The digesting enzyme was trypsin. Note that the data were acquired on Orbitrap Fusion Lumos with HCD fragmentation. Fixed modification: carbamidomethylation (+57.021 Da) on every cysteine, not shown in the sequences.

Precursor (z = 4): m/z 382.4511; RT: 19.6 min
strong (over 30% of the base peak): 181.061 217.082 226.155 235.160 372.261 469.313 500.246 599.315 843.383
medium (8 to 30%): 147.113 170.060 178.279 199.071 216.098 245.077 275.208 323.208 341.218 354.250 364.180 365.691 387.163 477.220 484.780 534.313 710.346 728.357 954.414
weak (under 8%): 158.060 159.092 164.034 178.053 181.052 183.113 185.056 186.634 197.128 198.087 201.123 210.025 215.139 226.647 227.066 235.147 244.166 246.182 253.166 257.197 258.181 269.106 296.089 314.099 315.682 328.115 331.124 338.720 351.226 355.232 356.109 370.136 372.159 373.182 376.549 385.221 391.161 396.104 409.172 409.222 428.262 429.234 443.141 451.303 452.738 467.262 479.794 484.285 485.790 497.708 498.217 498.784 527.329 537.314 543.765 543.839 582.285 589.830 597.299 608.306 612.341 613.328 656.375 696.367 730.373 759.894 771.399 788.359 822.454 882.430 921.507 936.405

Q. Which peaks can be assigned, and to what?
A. 147.113: y1, 186.634: y3^2, 198.087: b2-H2O, 199.071: b2-NH3, 216.098: b2, 226.647: y4-NH3^2, 235.160: y4^2, 257.197: y2-H2O, 258.181: y2-NH3, 275.208: y2, 314.099: b3-NH3, 323.208: int PPK, 328.115: int DDP, 331.124: b3, 354.250: y3-H2O, 355.232: y3-NH3, 372.261: y3, 385.221: int LRD, 387.163: int RDD, 443.141: b4-NH3, 451.303: y4-H2O, 469.313: y4, 484.285: int VLRD, 484.780: y8^2, 500.246: int LRDD, 534.313: y9^2, 589.830: y10-H2O^2

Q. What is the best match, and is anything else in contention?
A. SQDEVLRDDPPKK
How sure: very strong
Could also be: none found

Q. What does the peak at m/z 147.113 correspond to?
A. The ion y1 accounts for m/z 147.113: the last residue (K), charge 1+.

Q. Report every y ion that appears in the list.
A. y1, y2, y3, y4, y8 and y9.